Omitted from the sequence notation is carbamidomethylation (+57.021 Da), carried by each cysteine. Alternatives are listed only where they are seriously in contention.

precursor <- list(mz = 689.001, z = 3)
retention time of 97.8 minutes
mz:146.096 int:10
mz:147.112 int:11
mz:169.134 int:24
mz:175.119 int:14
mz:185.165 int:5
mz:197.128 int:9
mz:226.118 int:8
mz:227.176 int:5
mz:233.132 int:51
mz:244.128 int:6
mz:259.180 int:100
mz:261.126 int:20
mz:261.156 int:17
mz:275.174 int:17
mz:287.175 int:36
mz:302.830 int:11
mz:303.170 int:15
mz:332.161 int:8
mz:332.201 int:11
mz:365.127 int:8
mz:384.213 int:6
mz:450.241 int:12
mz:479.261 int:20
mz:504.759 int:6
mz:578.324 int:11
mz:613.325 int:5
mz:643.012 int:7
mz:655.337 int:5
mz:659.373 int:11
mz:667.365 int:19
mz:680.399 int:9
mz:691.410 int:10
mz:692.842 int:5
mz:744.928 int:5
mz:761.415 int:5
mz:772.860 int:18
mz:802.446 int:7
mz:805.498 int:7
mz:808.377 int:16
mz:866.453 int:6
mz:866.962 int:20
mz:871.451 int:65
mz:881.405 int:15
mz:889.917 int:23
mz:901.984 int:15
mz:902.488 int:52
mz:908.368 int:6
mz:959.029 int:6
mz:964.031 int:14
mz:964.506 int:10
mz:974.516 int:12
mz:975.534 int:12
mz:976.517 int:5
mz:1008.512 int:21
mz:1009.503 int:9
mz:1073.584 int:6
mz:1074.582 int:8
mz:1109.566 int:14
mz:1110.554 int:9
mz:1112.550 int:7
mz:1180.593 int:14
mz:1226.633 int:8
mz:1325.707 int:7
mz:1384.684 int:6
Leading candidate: (+26.02)-FLYACGFATHPDEELLR
Est. probability: 0.65
Runners-up: other (0.35)
Neutral mass: 2063.981 Da
Ions assigned:
mz:146.096 int:10 <a(1)>
mz:147.112 int:11 <?>
mz:169.134 int:24 <?>
mz:175.119 int:14 <y(1)>
mz:185.165 int:5 <?>
mz:197.128 int:9 <?>
mz:226.118 int:8 <?>
mz:227.176 int:5 <LL internal>
mz:233.132 int:51 <?>
mz:244.128 int:6 <?>
mz:259.180 int:100 <a(2)>
mz:261.126 int:20 <?>
mz:261.156 int:17 <?>
mz:275.174 int:17 <?>
mz:287.175 int:36 <b(2)>
mz:302.830 int:11 <?>
mz:303.170 int:15 <?>
mz:332.161 int:8 <?>
mz:332.201 int:11 <?>
mz:365.127 int:8 <CGF internal>
mz:384.213 int:6 <?>
mz:450.241 int:12 <b(3)>
mz:479.261 int:20 <?>
mz:504.759 int:6 <y(8)++>
mz:578.324 int:11 <?>
mz:613.325 int:5 <?>
mz:643.012 int:7 <?>
mz:655.337 int:5 <?>
mz:659.373 int:11 <y(5)>
mz:667.365 int:19 <?>
mz:680.399 int:9 <?>
mz:691.410 int:10 <?>
mz:692.842 int:5 <y(12)++>
mz:744.928 int:5 <?>
mz:761.415 int:5 <?>
mz:772.860 int:18 <y(13)++>
mz:802.446 int:7 <?>
mz:805.498 int:7 <?>
mz:808.377 int:16 <y(14)++>
mz:866.453 int:6 <?>
mz:866.962 int:20 <?>
mz:871.451 int:65 <y(7)>
mz:881.405 int:15 <y(15)-NH3++>
mz:889.917 int:23 <y(15)++>
mz:901.984 int:15 <?>
mz:902.488 int:52 <?>
mz:908.368 int:6 <?>
mz:959.029 int:6 <?>
mz:964.031 int:14 <?>
mz:964.506 int:10 <?>
mz:974.516 int:12 <?>
mz:975.534 int:12 <?>
mz:976.517 int:5 <?>
mz:1008.512 int:21 <y(8)>
mz:1009.503 int:9 <?>
mz:1073.584 int:6 <?>
mz:1074.582 int:8 <?>
mz:1109.566 int:14 <y(9)>
mz:1110.554 int:9 <?>
mz:1112.550 int:7 <?>
mz:1180.593 int:14 <y(10)>
mz:1226.633 int:8 <?>
mz:1325.707 int:7 <?>
mz:1384.684 int:6 <y(12)>

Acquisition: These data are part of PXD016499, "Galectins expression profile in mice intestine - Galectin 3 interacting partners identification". In terms of species, the sample is from Mus musculus. Conditions of this sample: strain: C57BL/6; material: jejunum enterocytes. Digestion of the proteins employed trypsin. Fragmentation method: HCD.